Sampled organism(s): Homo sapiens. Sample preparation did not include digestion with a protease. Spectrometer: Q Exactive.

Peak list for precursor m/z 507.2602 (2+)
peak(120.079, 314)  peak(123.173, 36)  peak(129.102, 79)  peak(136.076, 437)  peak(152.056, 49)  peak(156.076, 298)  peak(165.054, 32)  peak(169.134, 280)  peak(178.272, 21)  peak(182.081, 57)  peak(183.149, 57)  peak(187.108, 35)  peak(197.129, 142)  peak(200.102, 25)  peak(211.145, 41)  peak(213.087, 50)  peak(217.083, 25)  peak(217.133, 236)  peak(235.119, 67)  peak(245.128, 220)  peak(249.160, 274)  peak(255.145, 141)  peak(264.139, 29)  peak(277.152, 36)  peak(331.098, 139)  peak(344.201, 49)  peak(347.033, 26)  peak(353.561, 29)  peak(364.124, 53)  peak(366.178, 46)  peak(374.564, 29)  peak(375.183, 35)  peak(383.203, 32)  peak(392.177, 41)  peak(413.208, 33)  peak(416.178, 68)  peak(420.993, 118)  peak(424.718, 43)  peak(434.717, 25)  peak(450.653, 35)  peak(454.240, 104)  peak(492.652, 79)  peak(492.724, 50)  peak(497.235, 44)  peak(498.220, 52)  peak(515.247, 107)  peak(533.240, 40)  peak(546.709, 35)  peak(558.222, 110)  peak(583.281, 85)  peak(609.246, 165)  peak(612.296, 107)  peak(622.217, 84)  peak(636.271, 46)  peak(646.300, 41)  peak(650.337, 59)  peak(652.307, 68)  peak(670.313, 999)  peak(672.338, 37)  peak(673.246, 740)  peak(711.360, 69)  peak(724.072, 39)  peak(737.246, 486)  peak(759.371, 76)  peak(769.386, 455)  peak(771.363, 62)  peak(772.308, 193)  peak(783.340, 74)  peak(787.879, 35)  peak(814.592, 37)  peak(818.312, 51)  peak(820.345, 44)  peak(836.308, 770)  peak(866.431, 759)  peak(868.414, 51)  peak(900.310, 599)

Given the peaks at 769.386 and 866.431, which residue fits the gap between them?
Difference 97.045, in line with proline (P) (residue mass 97.053).

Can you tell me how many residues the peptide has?
9 amino acid residues.

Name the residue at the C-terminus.
H = histidine.

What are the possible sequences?
FPVSEAQVH - 99%

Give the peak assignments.
* 670.313 = y6+
* 866.431 = y8+
* 769.386 = y7+
* 120.079 = Imm-F
* 156.076 = y1+
* 217.133 = a2+
* 245.128 = b2+
* 255.145 = y2+
* 612.296 = int PVSEAQ
* 454.240 = y4+
* 583.281 = y5+
* 759.371 = b7+
* 652.307 = y6-H2O+
* 416.178 = int SEAQ
* 344.201 = b3+
* 366.178 = y3-NH3+
* 424.718 = y8-H2O++
* 383.203 = y3+

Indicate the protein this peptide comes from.
Intercellular adhesion molecule 1 (ICAM1, P05362), residues 243 to 251.

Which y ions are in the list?
y1, y2, y3, y4, y5, y6, y7 and y8.